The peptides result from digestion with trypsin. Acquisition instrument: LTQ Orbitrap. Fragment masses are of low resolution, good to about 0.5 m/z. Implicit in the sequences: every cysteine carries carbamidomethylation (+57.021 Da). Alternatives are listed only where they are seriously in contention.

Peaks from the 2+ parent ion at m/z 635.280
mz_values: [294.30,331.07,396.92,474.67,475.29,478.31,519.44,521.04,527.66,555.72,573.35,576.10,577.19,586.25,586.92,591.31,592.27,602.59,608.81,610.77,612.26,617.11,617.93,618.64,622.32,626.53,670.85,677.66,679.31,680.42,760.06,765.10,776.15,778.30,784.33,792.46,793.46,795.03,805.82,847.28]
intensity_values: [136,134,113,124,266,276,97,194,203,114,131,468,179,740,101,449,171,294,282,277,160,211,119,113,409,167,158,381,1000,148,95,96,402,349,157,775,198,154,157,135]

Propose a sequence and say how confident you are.
DTNFIGFT[+79.9663]FK (0.99)

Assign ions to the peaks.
[(294.30, "y2"), (396.92, "y6++"), (475.29, "y3"), (478.31, "b4"), (573.35, "b5-H2O"), (586.25, "prec-H3PO4++"), (591.31, "b5"), (592.27, "b5 iso1"), (622.32, "y4"), (626.53, "prec-H2O++"), (679.31, "y5"), (680.42, "y5 iso1"), (792.46, "y6"), (793.46, "y6 iso1")]

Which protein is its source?
non-specific serine/threonine protein kinase (MYH9.10, F4KFD4), residues 459 to 468 (not unique: other genes encoding it, 3).

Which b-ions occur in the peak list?
b4 and b5.

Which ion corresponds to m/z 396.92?
m/z 396.92 corresponds to y6++, i.e. the last 6 residues (IGFTFK), charge 2+.